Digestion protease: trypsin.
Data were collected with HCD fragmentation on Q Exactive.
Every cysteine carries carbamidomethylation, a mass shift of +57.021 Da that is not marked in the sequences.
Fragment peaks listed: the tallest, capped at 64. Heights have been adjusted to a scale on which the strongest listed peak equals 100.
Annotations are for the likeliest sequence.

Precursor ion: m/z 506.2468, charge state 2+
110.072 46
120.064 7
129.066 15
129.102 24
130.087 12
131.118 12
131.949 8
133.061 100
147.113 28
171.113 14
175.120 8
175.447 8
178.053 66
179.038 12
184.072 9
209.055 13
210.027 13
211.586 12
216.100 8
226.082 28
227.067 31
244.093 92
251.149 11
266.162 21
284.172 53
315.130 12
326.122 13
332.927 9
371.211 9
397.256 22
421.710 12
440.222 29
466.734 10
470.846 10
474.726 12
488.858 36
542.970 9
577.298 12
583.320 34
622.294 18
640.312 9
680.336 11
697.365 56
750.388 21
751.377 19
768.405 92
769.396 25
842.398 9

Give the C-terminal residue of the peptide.
Residue: lysine (K).

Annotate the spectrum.
147.113  y1 +K
284.172  y2 +H
397.256  y3 +L
583.320  y5 +GE
697.365  y6 +N
768.405  y7 +A
244.093  b2 +DQ
315.130  b3 +A
129.102  y1-H2O
130.087  y1-NH3
266.162  y2-H2O
680.336  y6-NH3
750.388  y7-H2O
751.377  y7-NH3
440.222  y8-NH3^2
226.082  b2-H2O
227.067  b2-NH3
216.100  a2
251.149  internal LH
110.072  immonium H

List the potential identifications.
DQANGELHK, probability 0.99

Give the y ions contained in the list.
y1, y2, y3, y5, y6 and y7.

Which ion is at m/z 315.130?
Peak m/z 315.130 -> b3: the first 3 residues (DQA), charge 1+.

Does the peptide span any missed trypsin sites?
No site was missed.